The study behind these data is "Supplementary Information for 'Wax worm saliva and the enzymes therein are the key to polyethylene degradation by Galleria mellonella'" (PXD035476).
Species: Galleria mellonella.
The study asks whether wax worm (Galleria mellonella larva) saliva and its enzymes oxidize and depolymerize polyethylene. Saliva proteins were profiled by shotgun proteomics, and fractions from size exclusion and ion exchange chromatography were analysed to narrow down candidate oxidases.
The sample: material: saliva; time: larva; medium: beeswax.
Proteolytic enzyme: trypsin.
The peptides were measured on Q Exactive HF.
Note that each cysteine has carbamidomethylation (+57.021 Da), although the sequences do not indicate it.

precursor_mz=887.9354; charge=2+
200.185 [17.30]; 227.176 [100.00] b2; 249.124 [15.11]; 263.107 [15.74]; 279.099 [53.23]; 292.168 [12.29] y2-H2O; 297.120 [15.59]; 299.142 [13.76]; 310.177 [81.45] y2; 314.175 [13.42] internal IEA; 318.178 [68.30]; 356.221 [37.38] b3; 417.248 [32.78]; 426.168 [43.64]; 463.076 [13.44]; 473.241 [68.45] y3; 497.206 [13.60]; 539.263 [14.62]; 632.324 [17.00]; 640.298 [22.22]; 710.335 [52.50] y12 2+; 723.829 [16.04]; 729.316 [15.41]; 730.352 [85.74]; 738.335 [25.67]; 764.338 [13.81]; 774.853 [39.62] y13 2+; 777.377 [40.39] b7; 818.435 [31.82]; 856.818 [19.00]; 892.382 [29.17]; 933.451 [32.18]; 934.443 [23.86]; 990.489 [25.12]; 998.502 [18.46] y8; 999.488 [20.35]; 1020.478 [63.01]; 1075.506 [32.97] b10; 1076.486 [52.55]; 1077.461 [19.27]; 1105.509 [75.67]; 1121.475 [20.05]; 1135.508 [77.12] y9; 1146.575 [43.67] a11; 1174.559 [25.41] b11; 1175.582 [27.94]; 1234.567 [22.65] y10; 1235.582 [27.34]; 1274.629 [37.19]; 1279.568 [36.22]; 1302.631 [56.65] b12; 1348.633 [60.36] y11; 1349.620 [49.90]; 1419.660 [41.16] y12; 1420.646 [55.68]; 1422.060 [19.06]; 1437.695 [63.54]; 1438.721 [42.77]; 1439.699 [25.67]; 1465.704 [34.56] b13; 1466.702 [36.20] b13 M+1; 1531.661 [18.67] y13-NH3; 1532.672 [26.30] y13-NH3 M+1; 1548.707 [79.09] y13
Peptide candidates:
  LIEANVDSPNVQYYK with a sodium ion in place of a proton (+21.982 Da) (unlocalised)	0.90
Neutral mass: 1773.856 Da